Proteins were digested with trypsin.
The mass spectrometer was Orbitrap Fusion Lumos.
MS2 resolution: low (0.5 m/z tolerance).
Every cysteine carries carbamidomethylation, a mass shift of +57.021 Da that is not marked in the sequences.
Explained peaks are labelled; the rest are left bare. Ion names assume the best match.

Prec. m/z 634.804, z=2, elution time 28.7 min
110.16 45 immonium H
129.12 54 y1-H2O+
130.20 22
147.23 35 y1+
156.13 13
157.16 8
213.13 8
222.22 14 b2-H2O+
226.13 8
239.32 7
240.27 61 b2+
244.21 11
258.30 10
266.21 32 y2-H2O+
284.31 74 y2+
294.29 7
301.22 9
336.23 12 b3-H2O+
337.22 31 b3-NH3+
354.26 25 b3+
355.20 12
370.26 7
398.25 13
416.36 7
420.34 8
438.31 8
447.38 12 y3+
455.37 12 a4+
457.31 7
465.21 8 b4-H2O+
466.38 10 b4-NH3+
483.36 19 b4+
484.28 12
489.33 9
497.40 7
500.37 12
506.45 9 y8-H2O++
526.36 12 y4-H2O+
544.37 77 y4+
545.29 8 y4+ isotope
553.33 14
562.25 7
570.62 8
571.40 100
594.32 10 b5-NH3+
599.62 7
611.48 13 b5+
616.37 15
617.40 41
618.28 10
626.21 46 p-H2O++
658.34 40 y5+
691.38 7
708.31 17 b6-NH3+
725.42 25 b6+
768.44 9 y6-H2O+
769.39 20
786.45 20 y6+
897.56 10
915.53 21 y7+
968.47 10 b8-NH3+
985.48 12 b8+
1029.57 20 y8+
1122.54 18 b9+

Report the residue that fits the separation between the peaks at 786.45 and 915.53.
The gap equals 129.08 and corresponds to glutamate (E), which has a residue mass of 129.04.

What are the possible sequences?
[Gln->pyro-Glu]-QKNEQNPYHK
Conf.: secure, 99%

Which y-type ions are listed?
y1, y2, y3, y4, y5, y6, y7 and y8.

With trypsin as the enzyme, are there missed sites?
Yes; the enzyme missed 1, after K2.

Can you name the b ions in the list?
b2, b3, b4, b5, b6, b8 and b9.